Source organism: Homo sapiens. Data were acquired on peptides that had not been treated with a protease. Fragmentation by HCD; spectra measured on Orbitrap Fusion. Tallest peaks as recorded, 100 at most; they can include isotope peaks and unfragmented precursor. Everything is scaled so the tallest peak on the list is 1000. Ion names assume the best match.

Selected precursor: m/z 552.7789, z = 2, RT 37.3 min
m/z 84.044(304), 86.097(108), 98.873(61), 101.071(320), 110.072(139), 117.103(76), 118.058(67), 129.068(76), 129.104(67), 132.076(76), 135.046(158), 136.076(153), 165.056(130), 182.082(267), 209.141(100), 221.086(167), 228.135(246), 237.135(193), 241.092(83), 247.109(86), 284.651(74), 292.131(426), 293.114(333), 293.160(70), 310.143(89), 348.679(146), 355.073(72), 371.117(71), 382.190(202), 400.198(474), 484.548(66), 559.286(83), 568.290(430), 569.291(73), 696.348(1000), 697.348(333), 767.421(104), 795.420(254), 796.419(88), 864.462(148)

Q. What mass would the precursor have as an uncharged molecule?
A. That works out to 1103.543 Da: (m/z − 1.00728) × 2.

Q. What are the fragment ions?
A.
696.348,b6
400.198,b3
568.290,b5
292.131,y2-H2O
697.348,b6 iso1
293.114,y2-NH3
101.071,imm(Q)
84.044,imm(Q-NH3)
182.082,y1
795.420,b7
228.135,QV internal
382.190,b3-H2O
237.135,b2
136.076,imm(Y)
348.679,b6 2+
110.072,imm(H)
767.421,a7
209.141,a2
310.143,y2
796.419,b7 iso1
284.651,b5 2+
569.291,b5 iso1

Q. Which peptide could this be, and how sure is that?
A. HVYPAQVQY
Match confidence: almost certain, 99%